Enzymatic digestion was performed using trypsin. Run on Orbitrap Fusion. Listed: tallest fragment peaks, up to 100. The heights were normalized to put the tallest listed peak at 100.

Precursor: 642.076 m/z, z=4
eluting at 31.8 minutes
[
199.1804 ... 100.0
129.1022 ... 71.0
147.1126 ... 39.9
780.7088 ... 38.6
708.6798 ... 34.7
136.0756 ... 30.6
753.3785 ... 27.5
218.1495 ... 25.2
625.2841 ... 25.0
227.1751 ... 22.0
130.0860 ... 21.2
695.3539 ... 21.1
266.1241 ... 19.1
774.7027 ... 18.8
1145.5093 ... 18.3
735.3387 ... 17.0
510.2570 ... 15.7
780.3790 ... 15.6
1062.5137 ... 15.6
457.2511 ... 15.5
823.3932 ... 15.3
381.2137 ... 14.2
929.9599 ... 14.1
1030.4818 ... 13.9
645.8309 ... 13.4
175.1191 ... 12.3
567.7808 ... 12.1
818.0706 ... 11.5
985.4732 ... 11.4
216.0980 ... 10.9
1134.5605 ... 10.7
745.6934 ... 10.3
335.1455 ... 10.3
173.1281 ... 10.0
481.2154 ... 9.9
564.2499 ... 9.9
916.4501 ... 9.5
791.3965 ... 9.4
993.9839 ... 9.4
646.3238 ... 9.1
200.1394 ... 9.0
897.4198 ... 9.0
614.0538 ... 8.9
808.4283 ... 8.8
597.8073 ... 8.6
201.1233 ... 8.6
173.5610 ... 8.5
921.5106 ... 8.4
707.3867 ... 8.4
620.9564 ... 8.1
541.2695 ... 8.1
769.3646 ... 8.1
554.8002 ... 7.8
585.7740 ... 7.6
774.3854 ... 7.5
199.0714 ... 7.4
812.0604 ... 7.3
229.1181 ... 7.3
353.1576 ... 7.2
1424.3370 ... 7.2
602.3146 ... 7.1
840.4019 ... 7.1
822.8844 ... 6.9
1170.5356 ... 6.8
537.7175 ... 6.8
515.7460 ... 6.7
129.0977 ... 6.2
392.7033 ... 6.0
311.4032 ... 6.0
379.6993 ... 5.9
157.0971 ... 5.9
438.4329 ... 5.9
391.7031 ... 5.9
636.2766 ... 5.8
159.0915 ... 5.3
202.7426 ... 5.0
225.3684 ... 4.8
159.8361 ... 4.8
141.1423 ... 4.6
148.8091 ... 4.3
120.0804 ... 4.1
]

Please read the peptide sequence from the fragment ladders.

The precursor at m/z 642.076, charge 4+, has a neutral mass of 2564.275 Da.

y series | from C-terminus | start H2O + H+ (19.018):
y1 147.1126: +128.0948 = K
y2 218.1495: +71.0369 = A
y3 381.2137: +163.0642 = Y
y4 510.2570: +129.0433 = E
y5 625.2841: +115.0271 = D
y6 753.3785: +128.0944 = K
y7 916.4501: +163.0716 = Y
y8 1030.4818: +114.0317 = N
y9 1145.5093: +115.0275 = D
MH+ - last y ion: 1419.77 = a gap (residues unknown)

Beginning at a proton (1.007), read the b ions from the N-terminus:
b2 227.1751: +226.1678 = maybe L/I + L/I
b 707.3867: +480.2116 = a gap (residues unknown)
b 808.4283: +101.0416 = T
b 921.5106: +113.0823 = L/I

b 921.5106 plus y 1145.5093 differs from the neutral mass plus two protons by 499.27 = a gap (residues unknown)

Partial sequence: {226.1678}{480.2116}TL{499.27}DNYKDEYAK. Any L could be I.

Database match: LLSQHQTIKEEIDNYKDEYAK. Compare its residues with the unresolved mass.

- LL: calculated 226.168, observed 226.1678
- SQHQ: calculated 480.208, observed 480.2116
- KEEI: calculated 499.264, observed 499.27
Total: 2564.276 Da calculated, 2564.275 Da from the precursor.

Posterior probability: 0.99
Fragment ions: y1 (147.1126), y2 (218.1495), y3 (381.2137), y4 (510.2570), y5 (625.2841), y6 (753.3785), y7 (916.4501), y8 (1030.4818), y8^2 (515.7460), y9 (1145.5093), y13^2 (822.8844), y15^2 (929.9599), y16^2 (993.9839), y17^2 (1062.5137), y17^3 (708.6798), y19^3 (780.3790), y20^3 (818.0706), b2 (227.1751), b6 (707.3867), b7 (808.4283), b8 (921.5106), y1-H2O (129.1022), y1-NH3 (130.0860), y2-H2O (200.1394), y2-NH3 (201.1233), y9-H2O^2 (564.2499), y16-NH3^2 (985.4732), b7-NH3 (791.3965), b11-NH3^2 (645.8309), a2 (199.1804), int SQ (216.0980), int ID (229.1181), int QH (266.1241), int SQH-H2O (335.1455), int SQH (353.1576), int SQHQ (481.2154), imm(Y) (136.0756), y19^3 13C (780.7088)